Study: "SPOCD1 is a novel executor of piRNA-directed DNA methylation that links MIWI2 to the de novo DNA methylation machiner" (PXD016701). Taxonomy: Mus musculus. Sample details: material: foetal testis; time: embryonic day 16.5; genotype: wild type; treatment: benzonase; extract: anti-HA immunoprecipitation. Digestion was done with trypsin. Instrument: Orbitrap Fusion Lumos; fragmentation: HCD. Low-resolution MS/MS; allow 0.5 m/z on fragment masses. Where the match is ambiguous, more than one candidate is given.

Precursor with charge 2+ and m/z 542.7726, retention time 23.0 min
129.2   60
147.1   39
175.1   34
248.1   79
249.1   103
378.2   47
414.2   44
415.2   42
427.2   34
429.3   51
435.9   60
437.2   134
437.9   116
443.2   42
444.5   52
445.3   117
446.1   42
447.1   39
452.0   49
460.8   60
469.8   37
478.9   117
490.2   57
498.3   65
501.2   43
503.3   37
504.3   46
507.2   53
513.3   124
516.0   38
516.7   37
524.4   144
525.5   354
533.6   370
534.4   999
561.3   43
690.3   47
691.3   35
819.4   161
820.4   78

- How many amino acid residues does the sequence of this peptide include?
  A total of 9 residues.

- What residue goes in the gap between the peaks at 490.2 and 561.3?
  Difference 71.1, in line with alanine (A) (residue mass 71.0).

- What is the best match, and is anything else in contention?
  QHEEANKTK
Match probability: 99%

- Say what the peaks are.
  147.1,y1+
490.2,y4+
561.3,y5+
690.3,y6+
819.4,y7+
478.9,y8++
524.4,b4+
129.2,y1-H2O+
249.1,b2-NH3+
378.2,b3-NH3+
507.2,b4-NH3+
533.6,precursor-H2O++